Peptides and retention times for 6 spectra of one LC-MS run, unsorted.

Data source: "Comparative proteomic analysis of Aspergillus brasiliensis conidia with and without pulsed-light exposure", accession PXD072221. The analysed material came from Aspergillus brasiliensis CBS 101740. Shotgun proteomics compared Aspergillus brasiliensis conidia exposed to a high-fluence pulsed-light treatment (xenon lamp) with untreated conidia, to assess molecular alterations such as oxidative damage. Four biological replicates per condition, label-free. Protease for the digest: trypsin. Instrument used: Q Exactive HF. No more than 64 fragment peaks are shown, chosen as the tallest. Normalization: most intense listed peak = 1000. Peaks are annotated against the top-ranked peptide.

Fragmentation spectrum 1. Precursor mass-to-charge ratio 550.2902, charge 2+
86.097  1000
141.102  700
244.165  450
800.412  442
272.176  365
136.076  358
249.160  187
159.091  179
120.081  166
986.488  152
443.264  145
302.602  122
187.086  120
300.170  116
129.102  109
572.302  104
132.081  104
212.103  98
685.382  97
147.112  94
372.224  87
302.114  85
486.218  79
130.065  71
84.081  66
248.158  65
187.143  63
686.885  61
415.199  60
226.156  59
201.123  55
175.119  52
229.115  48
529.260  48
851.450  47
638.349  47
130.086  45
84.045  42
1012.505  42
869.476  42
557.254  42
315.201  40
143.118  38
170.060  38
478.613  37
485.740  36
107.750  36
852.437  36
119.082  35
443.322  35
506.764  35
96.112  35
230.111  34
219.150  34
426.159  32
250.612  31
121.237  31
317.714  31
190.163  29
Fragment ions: y1 = 147.112, y2 = 244.165, y3 = 315.201, y4 = 372.224, y5 = 443.264, y6 = 572.302, y7 = 685.382, y8 = 800.412, y9 = 986.488, b2 = 300.170, b3 = 415.199, y1-H2O = 129.102, y1-NH3 = 130.086, y2-H2O = 226.156, a2 = 272.176, internal-DI-CO = 201.123, internal-DI = 229.115, internal-WD = 302.114, imm(E-H2O) = 84.045, imm(K-NH3) = 84.081, imm(L/I) = 86.097, imm(W) = 159.091
Hits:
1. IWDIEAGAPK: 0.99
Retention time: 48.9 min

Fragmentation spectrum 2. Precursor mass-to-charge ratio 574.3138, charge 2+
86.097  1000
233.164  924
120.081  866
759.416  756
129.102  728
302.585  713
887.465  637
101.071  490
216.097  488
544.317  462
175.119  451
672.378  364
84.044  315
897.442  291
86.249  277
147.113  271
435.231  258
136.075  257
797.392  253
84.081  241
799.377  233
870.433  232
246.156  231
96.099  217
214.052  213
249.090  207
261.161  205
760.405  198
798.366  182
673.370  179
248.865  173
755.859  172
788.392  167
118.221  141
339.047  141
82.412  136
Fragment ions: y1 = 175.119, y2 = 246.156, y5 = 544.317, y6 = 672.378, y7 = 759.416, y8 = 887.465, b2 = 261.161, y8-NH3 = 870.433, y8-H2O 2+ = 435.231, a2 = 233.164, internal-QS = 216.097, imm(Q-NH3) = 84.044, imm(L/I) = 86.097, imm(Q) = 101.071, imm(F) = 120.081
Hits:
1. FLQSQGQLAR: 0.99
Retention time: 25.6 min

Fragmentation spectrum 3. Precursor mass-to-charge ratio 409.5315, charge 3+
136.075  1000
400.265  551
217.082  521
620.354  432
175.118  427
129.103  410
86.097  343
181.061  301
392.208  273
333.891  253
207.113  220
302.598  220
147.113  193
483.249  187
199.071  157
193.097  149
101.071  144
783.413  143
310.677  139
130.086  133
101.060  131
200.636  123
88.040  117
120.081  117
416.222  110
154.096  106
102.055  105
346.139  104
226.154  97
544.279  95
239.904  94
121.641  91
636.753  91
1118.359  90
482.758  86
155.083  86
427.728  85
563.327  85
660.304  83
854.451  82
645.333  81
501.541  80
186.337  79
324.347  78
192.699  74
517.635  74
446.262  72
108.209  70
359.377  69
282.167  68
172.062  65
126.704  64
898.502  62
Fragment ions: y1 = 175.118, y3 = 400.265, y3 2+ = 200.636, y4 = 563.327, y4 2+ = 282.167, y5 = 620.354, y5 2+ = 310.677, y6 = 783.413, y6 2+ = 392.208, y7 = 854.451, y7 2+ = 427.728, y8-NH3 2+ = 483.249, a1 = 88.040, a2 = 217.082, internal-PK = 226.154, imm(Q) = 101.071, imm(E) = 102.055, imm(Y) = 136.075
Hits:
1. DEQAYGYPKR: 0.99
Retention time: 13.9 min

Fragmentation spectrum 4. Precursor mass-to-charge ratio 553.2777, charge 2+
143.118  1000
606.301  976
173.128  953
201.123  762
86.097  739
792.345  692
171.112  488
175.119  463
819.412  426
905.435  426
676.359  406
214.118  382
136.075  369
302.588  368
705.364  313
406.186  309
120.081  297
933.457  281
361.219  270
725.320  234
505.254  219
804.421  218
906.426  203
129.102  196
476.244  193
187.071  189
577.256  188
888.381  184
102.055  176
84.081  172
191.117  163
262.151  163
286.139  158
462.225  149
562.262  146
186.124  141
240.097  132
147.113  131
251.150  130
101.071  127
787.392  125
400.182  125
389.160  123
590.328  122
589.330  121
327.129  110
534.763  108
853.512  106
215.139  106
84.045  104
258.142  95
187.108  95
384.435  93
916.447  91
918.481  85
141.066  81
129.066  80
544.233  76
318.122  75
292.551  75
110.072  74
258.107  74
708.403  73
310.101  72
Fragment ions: y1 = 175.119, y2 = 262.151, y5 = 577.256, y7 = 792.345, y8 = 905.435, b2 = 201.123, a2 = 173.128, imm(E-H2O) = 84.045, imm(L/I) = 86.097, imm(Q) = 101.071, imm(E) = 102.055
Hits:
1. SLLSQDAESR: 0.95
Probable second peptide in the scan: ADVNVTVAC(+57.02)R [z=2] - b2 = 187.071, b3 = 286.139, b4 = 400.182, y3 = 406.186, y4 = 505.254, y5 = 606.301, y7 = 819.412, y8 = 918.481
Retention time: 24.2 min

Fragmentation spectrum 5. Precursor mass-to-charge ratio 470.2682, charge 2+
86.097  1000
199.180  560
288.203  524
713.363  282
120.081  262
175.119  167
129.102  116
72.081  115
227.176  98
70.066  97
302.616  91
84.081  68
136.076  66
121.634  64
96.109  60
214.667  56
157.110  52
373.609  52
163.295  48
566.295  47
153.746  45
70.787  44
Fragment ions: y1 = 175.119, y2 = 288.203, y4 = 566.295, y5 = 713.363, b2 = 227.176, y1-H2O = 157.110, a2 = 199.180, imm(L/I) = 86.097, imm(F) = 120.081, imm(Y) = 136.076
Hits:
1. LIFYDIR: 0.95
Retention time: 59.1 min

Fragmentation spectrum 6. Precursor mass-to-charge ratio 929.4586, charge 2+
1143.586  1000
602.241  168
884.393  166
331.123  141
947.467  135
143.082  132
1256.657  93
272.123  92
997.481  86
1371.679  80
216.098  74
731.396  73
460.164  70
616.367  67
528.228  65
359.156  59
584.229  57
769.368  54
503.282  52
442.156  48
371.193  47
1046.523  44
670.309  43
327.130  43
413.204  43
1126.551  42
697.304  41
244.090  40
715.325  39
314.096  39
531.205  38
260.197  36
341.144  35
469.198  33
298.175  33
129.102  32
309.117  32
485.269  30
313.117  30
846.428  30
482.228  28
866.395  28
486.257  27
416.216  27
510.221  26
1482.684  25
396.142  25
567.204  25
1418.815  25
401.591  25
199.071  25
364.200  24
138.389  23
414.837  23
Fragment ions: y2 = 260.197, y4 = 503.282, y5 = 616.367, y6 = 731.396, y7 = 846.428, y8 = 947.467, y9 = 1046.523, y10 = 1143.586, y11 = 1256.657, b2 = 143.082, b3 = 272.123, b4 = 359.156, b6 = 602.241, b7 = 715.325, y1-H2O = 129.102, y4-H2O = 485.269, y4-NH3 = 486.257, y10-NH3 = 1126.551, b4-H2O = 341.144, b5-H2O = 469.198, b6-H2O = 584.229, internal-SQ = 216.098, internal-PVT = 298.175, internal-SQD = 331.123, internal-PVTD = 413.204, internal-ESQD = 460.164, internal-PVTDD = 528.228
Hits:
1. AAESQDIPVTDDLQDLK: 0.99
Retention time: 58.9 min